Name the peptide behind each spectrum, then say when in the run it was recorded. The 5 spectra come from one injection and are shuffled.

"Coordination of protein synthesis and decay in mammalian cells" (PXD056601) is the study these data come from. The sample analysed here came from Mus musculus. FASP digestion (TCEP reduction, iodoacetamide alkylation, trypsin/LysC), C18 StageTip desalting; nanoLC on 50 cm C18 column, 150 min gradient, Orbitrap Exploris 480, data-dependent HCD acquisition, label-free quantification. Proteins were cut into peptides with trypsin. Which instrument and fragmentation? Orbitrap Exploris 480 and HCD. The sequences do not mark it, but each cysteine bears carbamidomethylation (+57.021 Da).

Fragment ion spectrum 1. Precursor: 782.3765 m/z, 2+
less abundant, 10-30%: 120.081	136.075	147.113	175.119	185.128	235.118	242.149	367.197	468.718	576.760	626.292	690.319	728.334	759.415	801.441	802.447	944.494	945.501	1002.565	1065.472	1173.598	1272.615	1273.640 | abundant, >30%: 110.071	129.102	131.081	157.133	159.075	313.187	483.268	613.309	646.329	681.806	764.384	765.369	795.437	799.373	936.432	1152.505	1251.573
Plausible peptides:
1. ALQVSEHADYAGFR [confident, 99%]
Peak annotations: 175.12 -> y1; 613.31 -> y5; 728.33 -> y6; 799.37 -> y7; 936.43 -> y8; 468.72 -> y8^2+; 1065.47 -> y9; 1152.51 -> y10; 576.76 -> y10^2+; 1251.57 -> y11; 626.29 -> y11^2+; 690.32 -> y12^2+; 185.13 -> b2; 313.19 -> b3; 681.81 -> y12-NH3^2+; 157.13 -> a2; 242.15 -> int(LQ); 110.07 -> imm. H; 120.08 -> imm. F; 136.08 -> imm. Y
Another precursor seems to contribute: SAQPSPHYMAGPSSGQIYGPGPR (3+, m/z 781.37): 159.08 -> b2; 483.27 -> y5; 646.33 -> y6; 759.42 -> y7; 944.49 -> y9
Retention time: 72.5 min

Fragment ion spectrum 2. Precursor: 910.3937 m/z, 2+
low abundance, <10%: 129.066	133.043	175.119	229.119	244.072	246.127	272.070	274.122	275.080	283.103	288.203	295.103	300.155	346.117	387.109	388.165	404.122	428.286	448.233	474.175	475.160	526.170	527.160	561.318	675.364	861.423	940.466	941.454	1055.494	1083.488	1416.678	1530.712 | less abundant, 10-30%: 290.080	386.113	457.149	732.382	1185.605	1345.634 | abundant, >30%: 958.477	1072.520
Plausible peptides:
1. ECNACLNPEGNLCIR [confident, 99%]
Peak annotations: 175.12 -> y1; 288.20 -> y2; 448.23 -> y3; 561.32 -> y4; 675.36 -> y5; 732.38 -> y6; 861.42 -> y7; 958.48 -> y8; 1072.52 -> y9; 1185.61 -> y10; 1345.63 -> y11; 1416.68 -> y12; 1530.71 -> y13; 290.08 -> b2; 404.12 -> b3; 475.16 -> b4; 940.47 -> y8-H2O; 941.45 -> y8-NH3; 1055.49 -> y9-NH3; 272.07 -> b2-H2O; 386.11 -> b3-H2O; 457.15 -> b4-H2O; 246.13 -> int(CL-CO); 274.12 -> int(CL); 275.08 -> int(CN); 346.12 -> int(CNA); 388.17 -> int(CLN); 133.04 -> imm. C(cam)
Retention time: 83.4 min

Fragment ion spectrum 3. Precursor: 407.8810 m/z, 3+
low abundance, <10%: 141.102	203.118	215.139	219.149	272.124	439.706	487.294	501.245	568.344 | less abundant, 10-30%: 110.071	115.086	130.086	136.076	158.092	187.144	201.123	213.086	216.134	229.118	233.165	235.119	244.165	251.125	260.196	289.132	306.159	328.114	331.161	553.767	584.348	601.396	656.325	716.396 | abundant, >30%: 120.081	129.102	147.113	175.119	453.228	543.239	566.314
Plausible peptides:
1. SKDPDILFMR [confident, 99%]
Peak annotations: 175.12 -> y1; 306.16 -> y2; 453.23 -> y3; 566.31 -> y4; 216.13 -> b2; 331.16 -> b3; 543.24 -> b5; 272.12 -> b5^2+; 656.33 -> b6; 158.09 -> y1-NH3; 289.13 -> y2-NH3; 201.12 -> int(DI-CO); 213.09 -> int(DP); 229.12 -> int(DI); 328.11 -> int(DPD); 120.08 -> imm. F
Retention time: 84.7 min

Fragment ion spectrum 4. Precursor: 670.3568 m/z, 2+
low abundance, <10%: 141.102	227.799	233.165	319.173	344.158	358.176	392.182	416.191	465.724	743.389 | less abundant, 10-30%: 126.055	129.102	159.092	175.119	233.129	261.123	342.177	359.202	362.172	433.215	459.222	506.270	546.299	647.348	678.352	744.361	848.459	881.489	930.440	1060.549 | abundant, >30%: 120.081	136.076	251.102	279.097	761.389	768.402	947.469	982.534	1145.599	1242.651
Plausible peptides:
1. PPYTIVYFPSR [confident, 99%]
Peak annotations: 175.12 -> y1; 359.20 -> y3; 506.27 -> y4; 768.40 -> y6; 881.49 -> y7; 982.53 -> y8; 1145.60 -> y9; 1242.65 -> y10; 358.18 -> b3; 459.22 -> b4; 342.18 -> y3-NH3; 1060.55 -> b9-H2O; 344.16 -> int(PYT-H2O); 362.17 -> int(PYT); 120.08 -> imm. F; 136.08 -> imm. Y
Another precursor seems to contribute: DYIWNTLNSGR (2+, m/z 669.83): 279.10 -> b2; 319.17 -> y3; 392.18 -> b3; 433.22 -> y4; 546.30 -> y5; 647.35 -> y6; 761.39 -> y7; 947.47 -> y8
Retention time: 103.7 min

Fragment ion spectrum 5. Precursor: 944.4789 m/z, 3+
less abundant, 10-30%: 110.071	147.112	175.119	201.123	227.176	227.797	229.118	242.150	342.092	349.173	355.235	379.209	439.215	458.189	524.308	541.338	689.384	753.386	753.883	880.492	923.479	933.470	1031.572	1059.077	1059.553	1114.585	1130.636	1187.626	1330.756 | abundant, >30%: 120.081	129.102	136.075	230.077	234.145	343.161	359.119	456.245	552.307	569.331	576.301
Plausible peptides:
1. DNEVEQEDLTQSLSLVKDVIGAVDSK [confident, 99%]
Peak annotations: 147.11 -> y1; 234.15 -> y2; 349.17 -> y3; 576.30 -> y6; 689.38 -> y7; 1031.57 -> y10; 1130.64 -> y11; 1330.76 -> y13; 880.49 -> y17^2+; 1059.08 -> y20^2+; 1187.63 -> y22^2+; 230.08 -> b2; 359.12 -> b3; 458.19 -> b4; 129.10 -> y1-H2O; 1114.59 -> y21-NH3^2+; 342.09 -> b3-NH3; 201.12 -> int(SL); 229.12 -> int(EV); 242.15 -> int(IGA); 343.16 -> int(NEV)
Retention time: 134.2 min